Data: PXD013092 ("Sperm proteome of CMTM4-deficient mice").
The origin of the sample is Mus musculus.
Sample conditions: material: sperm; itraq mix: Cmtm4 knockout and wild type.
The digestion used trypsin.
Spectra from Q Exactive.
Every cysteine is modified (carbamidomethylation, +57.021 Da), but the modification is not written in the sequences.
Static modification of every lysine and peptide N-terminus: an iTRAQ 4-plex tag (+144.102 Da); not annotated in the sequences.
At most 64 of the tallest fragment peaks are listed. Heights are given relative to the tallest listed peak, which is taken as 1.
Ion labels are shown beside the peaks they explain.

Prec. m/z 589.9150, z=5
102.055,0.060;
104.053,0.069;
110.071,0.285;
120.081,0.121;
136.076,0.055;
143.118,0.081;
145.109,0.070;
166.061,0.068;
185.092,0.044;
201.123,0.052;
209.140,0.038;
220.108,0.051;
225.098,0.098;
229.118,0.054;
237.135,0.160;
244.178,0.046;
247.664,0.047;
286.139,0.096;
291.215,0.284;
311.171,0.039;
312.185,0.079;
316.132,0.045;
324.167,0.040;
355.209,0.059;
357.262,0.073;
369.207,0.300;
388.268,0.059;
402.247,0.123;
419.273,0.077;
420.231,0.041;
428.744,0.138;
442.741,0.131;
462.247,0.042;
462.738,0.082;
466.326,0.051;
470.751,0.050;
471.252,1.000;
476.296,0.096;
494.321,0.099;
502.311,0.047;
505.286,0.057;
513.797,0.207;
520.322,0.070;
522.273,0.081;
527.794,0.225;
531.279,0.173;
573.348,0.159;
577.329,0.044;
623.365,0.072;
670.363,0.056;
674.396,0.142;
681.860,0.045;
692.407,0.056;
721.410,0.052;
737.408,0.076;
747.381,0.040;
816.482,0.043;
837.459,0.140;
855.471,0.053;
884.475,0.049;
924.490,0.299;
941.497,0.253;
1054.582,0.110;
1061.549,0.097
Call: no reliable match
Neutral mass: 2944.539 Da